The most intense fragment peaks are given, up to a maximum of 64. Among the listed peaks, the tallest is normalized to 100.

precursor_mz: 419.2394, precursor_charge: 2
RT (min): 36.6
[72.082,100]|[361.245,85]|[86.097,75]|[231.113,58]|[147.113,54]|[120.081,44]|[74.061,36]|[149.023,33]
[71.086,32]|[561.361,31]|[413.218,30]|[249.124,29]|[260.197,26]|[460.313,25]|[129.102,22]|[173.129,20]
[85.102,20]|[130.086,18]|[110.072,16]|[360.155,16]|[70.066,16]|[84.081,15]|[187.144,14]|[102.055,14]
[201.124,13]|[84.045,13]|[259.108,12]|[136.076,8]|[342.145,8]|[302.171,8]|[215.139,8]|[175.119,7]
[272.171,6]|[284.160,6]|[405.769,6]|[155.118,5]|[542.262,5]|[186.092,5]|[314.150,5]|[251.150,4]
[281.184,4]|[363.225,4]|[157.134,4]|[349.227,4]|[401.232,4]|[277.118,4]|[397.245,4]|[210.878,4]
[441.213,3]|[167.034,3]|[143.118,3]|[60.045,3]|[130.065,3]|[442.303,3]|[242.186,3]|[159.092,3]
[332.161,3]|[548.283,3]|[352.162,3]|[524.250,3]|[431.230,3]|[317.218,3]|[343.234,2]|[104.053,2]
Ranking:
- EFISTIK, probability 35%
- EFLSTIK, probability 35%
- other, probability 30%
Mass alone cannot separate the I and L versions.
Annotated peaks under the best match:
- 60.045: imm(S)
- 74.061: imm(T)
- 84.045: imm(E-H2O)
- 84.081: imm(K-NH3)
- 86.097: imm(L/I)
- 102.055: a1
- 120.081: imm(F)
- 129.102: y1-H2O
- 130.086: y1-NH3
- 147.113: y1
- 242.186: y2-H2O
- 249.124: a2
- 259.108: b2-H2O
- 260.197: y2
- 277.118: b2
- 281.184: y5++
- 284.160: int(IST-H2O)
- 302.171: int(IST)
- 343.234: y3-H2O
- 361.245: y3
- 561.361: y5

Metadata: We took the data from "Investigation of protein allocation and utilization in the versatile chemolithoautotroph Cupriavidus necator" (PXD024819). Organism: Cupriavidus necator H16. The peptides come from proteins digested with trypsin. Fragmentation was carried out by HCD, with Q Exactive HF as the instrument.